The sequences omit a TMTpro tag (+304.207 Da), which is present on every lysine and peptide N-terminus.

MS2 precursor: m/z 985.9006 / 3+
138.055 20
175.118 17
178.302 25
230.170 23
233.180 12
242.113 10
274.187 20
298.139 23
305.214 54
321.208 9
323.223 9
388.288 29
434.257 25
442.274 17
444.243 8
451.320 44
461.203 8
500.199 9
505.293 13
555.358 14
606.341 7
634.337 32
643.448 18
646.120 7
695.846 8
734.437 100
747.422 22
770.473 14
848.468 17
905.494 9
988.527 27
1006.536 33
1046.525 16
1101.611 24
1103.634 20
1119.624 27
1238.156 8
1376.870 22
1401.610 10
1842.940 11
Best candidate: EAELTGTLPAEYPLKPGEK
Confidence in the match: 99%
Elemental formula: C116[13C]21H222N24[15N]6O40; Explained intensity: 64%; From protein: Innate immunity activator protein (Inava, Q7TN12); Organism: Mus musculus; Neutral mass: 2954.680 Da; Stretches of unproven order: P9-E11, P13-K15, P16-E18
Marked peaks:
138.055 20 unassigned
175.118 17 unassigned
178.302 25 unassigned
230.170 23 unassigned
233.180 12 unassigned
242.113 10 unassigned
274.187 20 unassigned
298.139 23 internal-PAE
305.214 54 cleaved tag
321.208 9 unassigned
323.223 9 unassigned
388.288 29 unassigned
434.257 25 b1
442.274 17 unassigned
444.243 8 unassigned
451.320 44 y1
461.203 8 internal-PAEY
500.199 9 unassigned
505.293 13 b2
555.358 14 unassigned
606.341 7 a3
634.337 32 b3
643.448 18 internal-PLK
646.120 7 unassigned
695.846 8 unassigned
734.437 100 y4
747.422 22 b4
770.473 14 y8++
848.468 17 b5
905.494 9 b6
988.527 27 b7-H2O
1006.536 33 b7
1046.525 16 unassigned
1101.611 24 b8-H2O
1103.634 20 unassigned
1119.624 27 b8
1238.156 8 unassigned
1376.870 22 y7
1401.610 10 unassigned
1842.940 11 unassigned

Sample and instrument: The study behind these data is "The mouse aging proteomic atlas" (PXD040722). Organism: Mus musculus. The sample: strain: C57BL/6J; genotype: wild type; mixed in run: ages 6, 15, 24 and 30 months. Digestion was done with trypsin. Spectra from Orbitrap Fusion Lumos.